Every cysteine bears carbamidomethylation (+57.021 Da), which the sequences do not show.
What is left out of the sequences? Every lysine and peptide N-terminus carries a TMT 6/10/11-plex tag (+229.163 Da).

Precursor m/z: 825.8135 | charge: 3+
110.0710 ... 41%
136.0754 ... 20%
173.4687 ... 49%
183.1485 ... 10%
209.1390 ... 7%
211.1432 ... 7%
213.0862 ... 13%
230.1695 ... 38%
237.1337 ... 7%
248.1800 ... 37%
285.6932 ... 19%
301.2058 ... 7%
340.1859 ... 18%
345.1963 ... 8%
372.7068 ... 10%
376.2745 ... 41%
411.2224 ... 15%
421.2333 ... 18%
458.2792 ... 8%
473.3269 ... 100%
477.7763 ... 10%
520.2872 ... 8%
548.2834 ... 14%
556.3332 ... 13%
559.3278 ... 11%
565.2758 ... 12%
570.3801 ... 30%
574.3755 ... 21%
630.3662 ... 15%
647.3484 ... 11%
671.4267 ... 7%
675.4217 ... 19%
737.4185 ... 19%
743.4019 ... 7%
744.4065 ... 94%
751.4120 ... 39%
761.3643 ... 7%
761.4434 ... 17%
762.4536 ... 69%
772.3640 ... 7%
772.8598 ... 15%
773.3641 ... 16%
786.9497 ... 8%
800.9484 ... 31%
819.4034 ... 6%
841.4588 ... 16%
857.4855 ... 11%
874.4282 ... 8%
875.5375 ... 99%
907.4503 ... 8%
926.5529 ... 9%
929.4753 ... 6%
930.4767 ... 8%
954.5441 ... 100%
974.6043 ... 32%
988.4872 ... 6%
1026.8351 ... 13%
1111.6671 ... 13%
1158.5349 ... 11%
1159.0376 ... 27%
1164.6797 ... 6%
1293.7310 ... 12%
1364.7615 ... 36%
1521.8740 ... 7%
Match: DITANPLPIEAHVISTTPK
Confidence: 0.99
Precursor mass error: +1.5 ppm
Intensity explained: 71%
Backbone bonds with an ion: 17 of 18
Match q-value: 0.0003
Residues whose order the peaks leave open: P8-I9
Labelled peaks:
110.0710	imm(H)
183.1485	int. PL-CO
209.1390	int. HV-CO
211.1432	int. PL
230.1695	tag ion
237.1337	int. HV
340.1859	int. PIE
345.1963	b1
376.2745	y1
411.2224	int. PIEA
458.2792	b2
473.3269	y2
548.2834	int. PIEAH
556.3332	y8(2+)
559.3278	b3
574.3755	y3
630.3662	b4
647.3484	int. PIEAHV
675.4217	y4
744.4065	b5
751.4120	b12(2+)
761.4434	y12(2+)
762.4536	y5
800.9484	b13(2+)
841.4588	b6
857.4855	b14(2+)
875.5375	y6
926.5529	a7
954.5441	b7
974.6043	y7
1111.6671	y8
1164.6797	b9
1293.7310	b10
1364.7615	b11
1521.8740	y12

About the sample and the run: Sample species: Thermochaetoides thermophila. Sample details: strain: CGMCC 3.17990; material: mycelium; medium: CCM medium; time: 3 days growth; temperature: 30, 50 and 55 °C mixed in one TMT set; fraction: 8. Digest: trypsin. Fragmentation was carried out by HCD, with Q Exactive Plus as the instrument.